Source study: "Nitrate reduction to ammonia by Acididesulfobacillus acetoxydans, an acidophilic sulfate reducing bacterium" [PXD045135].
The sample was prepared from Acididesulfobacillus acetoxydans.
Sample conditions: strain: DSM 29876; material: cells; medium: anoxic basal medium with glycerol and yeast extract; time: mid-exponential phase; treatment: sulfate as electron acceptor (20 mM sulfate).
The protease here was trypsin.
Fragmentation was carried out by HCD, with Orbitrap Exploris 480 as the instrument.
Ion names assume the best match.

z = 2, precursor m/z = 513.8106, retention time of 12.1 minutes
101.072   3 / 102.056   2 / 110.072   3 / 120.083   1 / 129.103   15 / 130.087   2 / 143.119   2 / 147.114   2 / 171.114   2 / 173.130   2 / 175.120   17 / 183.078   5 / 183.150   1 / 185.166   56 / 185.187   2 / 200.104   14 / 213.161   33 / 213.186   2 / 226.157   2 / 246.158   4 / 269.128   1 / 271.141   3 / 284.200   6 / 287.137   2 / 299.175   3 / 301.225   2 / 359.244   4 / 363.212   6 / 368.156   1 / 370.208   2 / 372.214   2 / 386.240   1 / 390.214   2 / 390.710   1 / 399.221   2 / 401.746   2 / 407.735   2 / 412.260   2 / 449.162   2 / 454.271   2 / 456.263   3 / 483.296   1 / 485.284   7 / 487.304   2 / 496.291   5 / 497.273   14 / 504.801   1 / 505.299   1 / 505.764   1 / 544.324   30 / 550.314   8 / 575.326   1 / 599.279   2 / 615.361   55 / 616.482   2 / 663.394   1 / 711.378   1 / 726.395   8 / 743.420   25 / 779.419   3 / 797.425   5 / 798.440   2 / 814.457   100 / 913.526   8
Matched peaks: y1+ +R 175.12, y2+ +A 246.16, y3+ +L 359.24, y4+ +Q 487.30, y5+ +G 544.32, y6+ +A 615.36, y7+ +Q 743.42, y7++ 372.21, y8+ +A 814.46, y8++ 407.74, y9+ +V 913.53, b2+ +LV 213.16, b3+ +A 284.20, b4+ +Q 412.26, b5+ +A 483.30, y7-NH3+ 726.40, y8-NH3+ 797.43, y8-NH3++ 399.22, a2+ 185.17, parent-H2O++ 504.80, parent-NH3++ 505.30, int VA-CO 143.12, int VA 171.11, int AQ 200.10, int AQA 271.14, int VAQ 299.18, int VAQA 370.21, imm. Q 101.07
Proposed sequence: LVAQAGQLAR
Confidence: confident, 99%
PTMs: none | Calculated monoisotopic mass: 1025.5982 Da | Mass error: +8.2 ppm | Share of listed intensity explained: 78% | Bonds covered: 9 of 9 | Source protein: tRNA 2-selenouridine synthase (DEACI_0381, A0A8S0XCI9) | Protein's organism: Acididesulfobacillus acetoxydans | Precursor neutral mass: 1025.607 Da | Residues whose order the peaks leave open: none